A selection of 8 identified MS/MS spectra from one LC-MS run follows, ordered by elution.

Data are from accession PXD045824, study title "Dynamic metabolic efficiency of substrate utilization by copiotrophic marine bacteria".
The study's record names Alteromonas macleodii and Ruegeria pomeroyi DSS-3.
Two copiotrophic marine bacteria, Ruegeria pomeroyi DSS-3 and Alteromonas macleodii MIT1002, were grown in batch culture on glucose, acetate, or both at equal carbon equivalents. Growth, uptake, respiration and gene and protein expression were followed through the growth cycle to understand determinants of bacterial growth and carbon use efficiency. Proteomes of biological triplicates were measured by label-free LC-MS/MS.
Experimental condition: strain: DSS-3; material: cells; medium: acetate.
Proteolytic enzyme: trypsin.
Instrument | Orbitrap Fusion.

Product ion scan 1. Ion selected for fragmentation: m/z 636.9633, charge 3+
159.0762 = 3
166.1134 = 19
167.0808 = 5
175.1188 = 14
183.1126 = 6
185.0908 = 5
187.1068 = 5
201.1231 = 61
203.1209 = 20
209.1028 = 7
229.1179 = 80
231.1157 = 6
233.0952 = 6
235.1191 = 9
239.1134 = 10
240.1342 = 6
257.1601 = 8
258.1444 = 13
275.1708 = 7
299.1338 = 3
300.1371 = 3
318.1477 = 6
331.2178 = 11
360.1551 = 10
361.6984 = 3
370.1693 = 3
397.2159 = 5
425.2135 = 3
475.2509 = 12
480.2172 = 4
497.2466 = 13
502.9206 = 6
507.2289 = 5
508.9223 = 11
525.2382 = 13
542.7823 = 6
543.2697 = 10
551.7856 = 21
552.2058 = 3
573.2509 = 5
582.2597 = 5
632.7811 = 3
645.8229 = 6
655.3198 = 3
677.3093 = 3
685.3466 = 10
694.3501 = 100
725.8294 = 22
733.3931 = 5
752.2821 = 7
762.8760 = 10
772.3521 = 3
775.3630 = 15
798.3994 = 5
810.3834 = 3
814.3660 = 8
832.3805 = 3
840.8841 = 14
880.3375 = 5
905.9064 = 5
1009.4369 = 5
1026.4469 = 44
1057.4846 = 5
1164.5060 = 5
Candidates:
* VEMVSVTHPDHSDAEQK, 0.99
Interpreted peaks: 229.12 is b(2); 201.12 is a(2); 1026.45 is y(9); 725.83 is y(13)²⁺; 203.12 is int(MV-CO); 775.36 is y(14)²⁺; 840.88 is y(15)²⁺; 258.14 is y(2)-NH3; 475.25 is y(4); 239.11 is int(TH); 360.16 is b(3); 235.12 is int(HP); 814.37 is y(7); 257.16 is y(2)-H2O; 275.17 is y(2); 231.12 is int(MV); 318.15 is int(MVS); 573.25 is y(5)-NH3; 187.11 is int(VS); 582.26 is y(10)²⁺; 300.14 is int(MVS-H2O); 552.21 is int(PDHSD); 425.21 is int(SVTH); 677.31 is y(6); 632.78 is y(11)²⁺

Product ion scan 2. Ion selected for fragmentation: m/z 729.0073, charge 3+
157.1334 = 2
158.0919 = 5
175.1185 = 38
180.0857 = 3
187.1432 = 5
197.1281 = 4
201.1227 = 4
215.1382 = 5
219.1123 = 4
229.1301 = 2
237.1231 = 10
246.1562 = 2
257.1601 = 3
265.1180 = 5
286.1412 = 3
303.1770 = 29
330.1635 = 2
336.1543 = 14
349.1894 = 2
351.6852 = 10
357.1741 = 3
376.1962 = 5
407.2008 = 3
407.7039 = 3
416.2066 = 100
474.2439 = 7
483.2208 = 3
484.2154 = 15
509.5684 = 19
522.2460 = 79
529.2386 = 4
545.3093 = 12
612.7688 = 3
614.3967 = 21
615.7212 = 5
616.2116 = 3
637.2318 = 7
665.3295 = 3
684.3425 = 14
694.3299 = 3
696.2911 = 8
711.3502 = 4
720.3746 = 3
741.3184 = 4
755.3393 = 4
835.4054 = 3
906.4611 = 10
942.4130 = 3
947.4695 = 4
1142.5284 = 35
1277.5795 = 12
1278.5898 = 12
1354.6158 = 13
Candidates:
* VETLTDPDRDPDERGADGAR, 0.90
Interpreted peaks: 416.21 is y(8)²⁺; 522.25 is y(10)²⁺; 175.12 is y(1); 1142.53 is b(10); 303.18 is y(3); 484.22 is int(DPDR); 1354.62 is b(12); 351.69 is y(7)²⁺; 696.29 is int(PDRDPD); 158.09 is y(1)-NH3; 215.14 is int(TL); 265.12 is y(6)-NH3²⁺; 187.14 is int(TL-CO); 529.24 is y(6)-NH3; 755.34 is y(14)-NH3²⁺; 201.12 is a(2); 197.13 is int(TL-H2O); 407.20 is y(8)-H2O²⁺; 330.16 is b(3); 246.16 is y(2); 229.13 is y(2)-NH3

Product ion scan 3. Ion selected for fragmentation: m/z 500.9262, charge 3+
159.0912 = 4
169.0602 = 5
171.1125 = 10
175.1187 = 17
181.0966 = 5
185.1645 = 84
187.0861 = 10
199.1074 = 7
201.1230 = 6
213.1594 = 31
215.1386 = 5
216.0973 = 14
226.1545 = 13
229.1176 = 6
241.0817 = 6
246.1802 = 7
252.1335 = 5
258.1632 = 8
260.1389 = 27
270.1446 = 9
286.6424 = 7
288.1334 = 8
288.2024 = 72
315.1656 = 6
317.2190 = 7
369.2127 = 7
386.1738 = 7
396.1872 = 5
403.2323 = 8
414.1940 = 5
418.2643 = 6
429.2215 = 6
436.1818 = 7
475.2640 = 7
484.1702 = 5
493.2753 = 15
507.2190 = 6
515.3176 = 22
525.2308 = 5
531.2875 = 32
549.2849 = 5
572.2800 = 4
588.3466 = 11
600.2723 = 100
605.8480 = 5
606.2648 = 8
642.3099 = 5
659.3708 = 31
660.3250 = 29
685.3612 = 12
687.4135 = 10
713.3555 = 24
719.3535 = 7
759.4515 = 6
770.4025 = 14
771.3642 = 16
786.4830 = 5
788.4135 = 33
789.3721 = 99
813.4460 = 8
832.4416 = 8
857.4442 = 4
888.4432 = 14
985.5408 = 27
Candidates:
* DRGGDVIEGSPTAVK, 0.99
Interpreted peaks: 600.27 is b(6); 788.41 is y(8); 659.37 is y(7); 713.36 is b(7); 515.32 is y(5); 770.40 is y(8)-H2O; 685.36 is a(7); 270.14 is int(PTA); 258.16 is y(5)²⁺; 246.18 is y(2); 317.22 is y(3); 369.21 is int(PTAV); 386.17 is b(4); 418.26 is y(4); 201.12 is y(4)-NH3²⁺; 252.13 is int(PTA-H2O); 572.28 is a(6)

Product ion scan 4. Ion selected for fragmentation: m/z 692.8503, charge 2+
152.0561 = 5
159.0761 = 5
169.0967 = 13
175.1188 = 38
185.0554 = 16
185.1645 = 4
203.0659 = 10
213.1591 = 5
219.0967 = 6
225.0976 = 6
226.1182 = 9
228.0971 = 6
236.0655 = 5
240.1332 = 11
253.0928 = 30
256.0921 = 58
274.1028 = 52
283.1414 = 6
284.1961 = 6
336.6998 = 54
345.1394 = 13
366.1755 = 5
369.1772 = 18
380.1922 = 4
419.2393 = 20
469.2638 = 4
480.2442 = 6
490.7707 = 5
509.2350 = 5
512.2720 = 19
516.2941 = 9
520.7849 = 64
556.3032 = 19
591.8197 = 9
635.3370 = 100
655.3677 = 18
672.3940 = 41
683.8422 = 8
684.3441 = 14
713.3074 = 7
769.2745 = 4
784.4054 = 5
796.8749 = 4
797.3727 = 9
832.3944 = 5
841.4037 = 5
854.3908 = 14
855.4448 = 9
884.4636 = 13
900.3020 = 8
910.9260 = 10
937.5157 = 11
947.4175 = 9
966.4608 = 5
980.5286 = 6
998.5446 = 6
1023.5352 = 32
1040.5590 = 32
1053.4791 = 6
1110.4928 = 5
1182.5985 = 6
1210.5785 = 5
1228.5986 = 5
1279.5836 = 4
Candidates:
* DSAAPAAEPRPFR, 0.99
Interpreted peaks: 635.34 is y(12)²⁺; 520.78 is y(9)²⁺; 256.09 is b(3)-H2O; 274.10 is b(3); 672.39 is y(5); 175.12 is y(1); 1023.54 is y(9)-NH3; 1040.56 is y(9); 419.24 is y(3); 556.30 is y(10)²⁺; 512.27 is y(9)-NH3²⁺; 369.18 is int(PAAE); 655.37 is y(5)-NH3; 185.06 is b(2)-H2O; 684.34 is p-NH3²⁺; 345.14 is b(4); 169.10 is int(AP); 240.13 is int(AAP); 203.07 is b(2); 855.44 is y(7)-NH3; 591.82 is y(11)²⁺; 683.84 is p-H2O²⁺; 713.31 is b(8); 1210.58 is b(12); 784.41 is y(6)-NH3; 966.46 is b(10); 159.08 is int(SA)

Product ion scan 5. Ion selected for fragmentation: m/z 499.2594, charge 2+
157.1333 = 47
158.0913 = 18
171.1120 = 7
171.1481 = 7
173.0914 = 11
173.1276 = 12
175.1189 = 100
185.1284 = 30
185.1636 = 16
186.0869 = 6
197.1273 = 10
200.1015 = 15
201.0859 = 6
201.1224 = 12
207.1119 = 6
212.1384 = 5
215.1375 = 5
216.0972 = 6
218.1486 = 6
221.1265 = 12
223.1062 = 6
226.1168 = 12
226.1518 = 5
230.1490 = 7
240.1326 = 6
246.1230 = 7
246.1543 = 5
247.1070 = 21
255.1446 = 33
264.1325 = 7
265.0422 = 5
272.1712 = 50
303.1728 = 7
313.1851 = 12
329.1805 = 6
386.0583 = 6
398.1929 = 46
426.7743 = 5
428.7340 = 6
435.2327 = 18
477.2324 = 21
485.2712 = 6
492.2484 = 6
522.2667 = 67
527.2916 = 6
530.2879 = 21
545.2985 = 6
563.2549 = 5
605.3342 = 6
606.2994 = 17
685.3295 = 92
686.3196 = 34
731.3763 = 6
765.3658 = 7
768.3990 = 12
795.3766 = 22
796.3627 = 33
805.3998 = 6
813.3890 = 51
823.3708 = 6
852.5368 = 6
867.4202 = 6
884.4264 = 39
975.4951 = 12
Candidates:
* LAQYSYPR, 0.99
Interpreted peaks: 175.12 is y(1); 685.33 is y(5); 522.27 is y(4); 813.39 is y(6); 272.17 is y(2); 157.13 is a(2); 398.19 is y(6)-H2O²⁺; 884.43 is y(7); 796.36 is y(6)-NH3; 255.14 is y(2)-NH3; 185.13 is b(2); 795.38 is y(6)-H2O; 158.09 is y(1)-NH3; 435.23 is y(3); 200.10 is int(AQ); 313.19 is b(3)

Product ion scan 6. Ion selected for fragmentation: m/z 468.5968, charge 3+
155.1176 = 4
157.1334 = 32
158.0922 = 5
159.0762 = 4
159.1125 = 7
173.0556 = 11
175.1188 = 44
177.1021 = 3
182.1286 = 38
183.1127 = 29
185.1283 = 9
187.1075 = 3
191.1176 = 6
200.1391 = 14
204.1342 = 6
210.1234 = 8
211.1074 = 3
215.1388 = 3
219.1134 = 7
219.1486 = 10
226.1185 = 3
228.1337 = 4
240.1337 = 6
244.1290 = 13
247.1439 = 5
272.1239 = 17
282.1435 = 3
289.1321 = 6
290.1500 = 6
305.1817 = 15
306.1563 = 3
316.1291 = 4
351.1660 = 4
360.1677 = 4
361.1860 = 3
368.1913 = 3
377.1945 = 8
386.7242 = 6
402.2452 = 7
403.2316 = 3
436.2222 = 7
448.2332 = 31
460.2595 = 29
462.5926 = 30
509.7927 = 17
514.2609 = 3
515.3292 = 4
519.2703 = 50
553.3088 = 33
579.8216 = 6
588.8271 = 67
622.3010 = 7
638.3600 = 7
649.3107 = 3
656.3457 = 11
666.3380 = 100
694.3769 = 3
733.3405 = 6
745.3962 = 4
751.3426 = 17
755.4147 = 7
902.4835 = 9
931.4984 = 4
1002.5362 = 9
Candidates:
* QVASVFVNRLDR, 0.99
Interpreted peaks: 588.83 is y(10)²⁺; 175.12 is y(1); 553.31 is y(9)²⁺; 462.59 is p-H2O³⁺; 460.26 is y(7)²⁺; 509.79 is y(8)²⁺; 200.14 is a(2); 656.35 is y(5)-NH3; 902.48 is y(7)-NH3; 210.12 is b(2)-H2O; 755.41 is y(6)-NH3; 638.36 is y(11)²⁺; 386.72 is y(6)²⁺; 579.82 is y(10)-H2O²⁺; 158.09 is y(1)-NH3; 228.13 is b(2); 211.11 is b(2)-NH3; 282.14 is b(3)-NH3; 403.23 is y(3); 361.19 is int(FVN); 368.19 is b(4)-H2O
Another precursor seems to contribute: DGVFAAAMR, charge 2, m/z 469.23; its peaks: 173.06 is b(2); 272.12 is b(3); 306.16 is y(2); 377.19 is y(3); 448.23 is y(4); 519.27 is y(5); 666.34 is y(6)

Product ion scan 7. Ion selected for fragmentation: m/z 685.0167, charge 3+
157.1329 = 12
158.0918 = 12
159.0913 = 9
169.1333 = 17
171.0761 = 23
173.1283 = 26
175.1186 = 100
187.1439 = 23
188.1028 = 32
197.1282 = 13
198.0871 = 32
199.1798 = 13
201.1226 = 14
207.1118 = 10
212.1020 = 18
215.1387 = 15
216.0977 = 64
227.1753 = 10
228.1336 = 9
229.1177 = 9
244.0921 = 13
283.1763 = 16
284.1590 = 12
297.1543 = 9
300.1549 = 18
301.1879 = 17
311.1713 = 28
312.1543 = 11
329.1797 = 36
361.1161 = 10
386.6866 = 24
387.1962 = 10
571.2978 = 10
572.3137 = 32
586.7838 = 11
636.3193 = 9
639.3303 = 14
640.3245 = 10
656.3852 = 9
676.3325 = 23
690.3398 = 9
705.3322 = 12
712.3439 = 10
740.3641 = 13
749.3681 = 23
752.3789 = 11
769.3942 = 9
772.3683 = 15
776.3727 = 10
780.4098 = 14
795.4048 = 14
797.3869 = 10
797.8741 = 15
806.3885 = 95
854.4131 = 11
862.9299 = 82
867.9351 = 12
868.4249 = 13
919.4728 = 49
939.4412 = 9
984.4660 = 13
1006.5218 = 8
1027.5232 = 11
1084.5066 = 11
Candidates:
* NTLLNEPVATLDDRNPDR, 0.99
Interpreted peaks: 175.12 is y(1); 806.39 is y(14)²⁺; 862.93 is y(15)²⁺; 216.10 is b(2); 919.47 is y(16)²⁺; 329.18 is b(3); 188.10 is a(2); 198.09 is b(2)-H2O; 311.17 is b(3)-H2O; 386.69 is y(6)²⁺; 749.37 is y(13)²⁺; 676.33 is y(12)-NH3²⁺; 187.14 is int(TL-CO); 212.10 is int(NP); 169.13 is int(PV-CO); 301.19 is a(3); 215.14 is int(TL); 797.87 is y(14)-NH3²⁺; 772.37 is y(6); 201.12 is int(LD-CO); 639.33 is y(5)-H2O; 244.09 is int(NE); 197.13 is int(PV); 740.36 is y(13)-H2O²⁺; 199.18 is int(LL-CO); 158.09 is y(1)-NH3; 1084.51 is y(9)-NH3; 586.78 is y(10)²⁺; 312.15 is b(3)-NH3; 854.41 is y(15)-NH3²⁺; 797.39 is y(14)-H2O²⁺; 387.20 is y(3); 227.18 is int(LL); 636.32 is y(11)²⁺; 228.13 is int(LN); 229.12 is int(LD)

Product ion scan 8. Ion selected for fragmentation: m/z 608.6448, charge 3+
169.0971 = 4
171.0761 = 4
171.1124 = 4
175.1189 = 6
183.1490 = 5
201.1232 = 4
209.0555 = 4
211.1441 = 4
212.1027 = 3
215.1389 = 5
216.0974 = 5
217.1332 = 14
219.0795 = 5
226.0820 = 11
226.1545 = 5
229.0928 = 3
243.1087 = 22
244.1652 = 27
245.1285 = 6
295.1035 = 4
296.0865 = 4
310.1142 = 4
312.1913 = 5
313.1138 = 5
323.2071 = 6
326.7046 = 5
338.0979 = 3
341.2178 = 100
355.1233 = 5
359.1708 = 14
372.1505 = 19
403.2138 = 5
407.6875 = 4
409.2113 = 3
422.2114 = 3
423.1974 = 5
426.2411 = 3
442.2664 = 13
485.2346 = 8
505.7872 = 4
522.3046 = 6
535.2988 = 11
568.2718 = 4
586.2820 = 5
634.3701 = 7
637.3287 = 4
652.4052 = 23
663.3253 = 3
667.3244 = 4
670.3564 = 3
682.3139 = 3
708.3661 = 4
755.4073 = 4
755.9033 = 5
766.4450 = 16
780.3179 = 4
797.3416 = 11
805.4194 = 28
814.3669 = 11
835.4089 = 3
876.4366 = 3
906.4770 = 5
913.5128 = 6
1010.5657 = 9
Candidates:
* NQELTNNPFNPLTPPK, 0.99
Interpreted peaks: 341.22 is y(3); 244.17 is y(2); 652.41 is y(6); 243.11 is b(2); 372.15 is b(3); 766.45 is y(7); 359.17 is int(NPF); 217.13 is int(PF-CO); 442.27 is y(4); 814.37 is b(7); 226.08 is b(2)-NH3; 797.34 is b(7)-NH3; 1010.57 is y(9); 485.23 is b(4); 323.21 is y(3)-H2O; 245.13 is int(PF); 913.51 is y(8); 215.14 is int(LT); 183.15 is int(PL-CO); 326.70 is y(6)²⁺; 355.12 is b(3)-NH3; 312.19 is int(PLT); 226.15 is y(2)-H2O; 586.28 is b(5); 216.10 is int(TN); 171.11 is y(3)²⁺; 211.14 is int(PL); 568.27 is b(5)-H2O; 505.79 is y(9)²⁺; 682.31 is b(6)-H2O; 670.36 is y(12)²⁺; 229.09 is int(NN); 212.10 is int(NP)
Another precursor seems to contribute: HLGNLVGSQLPADLYAR, charge 3, m/z 608.66; its peaks: 175.12 is y(1); 422.21 is b(4); 522.30 is y(4); 535.30 is b(5); 634.37 is b(6); 637.33 is y(5); 708.37 is y(6); 805.42 is y(7); 906.48 is b(9)